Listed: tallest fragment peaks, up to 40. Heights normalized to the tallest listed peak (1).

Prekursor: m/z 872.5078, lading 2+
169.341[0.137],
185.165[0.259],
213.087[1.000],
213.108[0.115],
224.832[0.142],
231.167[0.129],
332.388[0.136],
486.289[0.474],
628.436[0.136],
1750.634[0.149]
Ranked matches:
- DPVAIVKLAIYGM[+15.9949]LPK: 60%
Peak identities:
m/z 213.087: b2

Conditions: The sample material stems from Homo sapiens. TurboID proximity labeling with a T2A self-cleaving peptide (split) versus a non-cleaving mutant (link) design, so that the protein of interest is present in both the experimental and control setups at matched expression levels. It was applied to the glucocorticoid receptor and the SARS-CoV-2 nucleocapsid and NSP7 proteins in doxycycline-inducible human cells. Biotinylated proteins were enriched on streptavidin and identified by LC-MS/MS. Conditions of this sample: material: cells; extract: streptavidin pull-down of biotinylated proteins. Cleavage enzyme: trypsin. These spectra were measured on Q Exactive HF. Peaks come from MaxQuant's processed lists, in which most multiply charged fragments are given as 1+.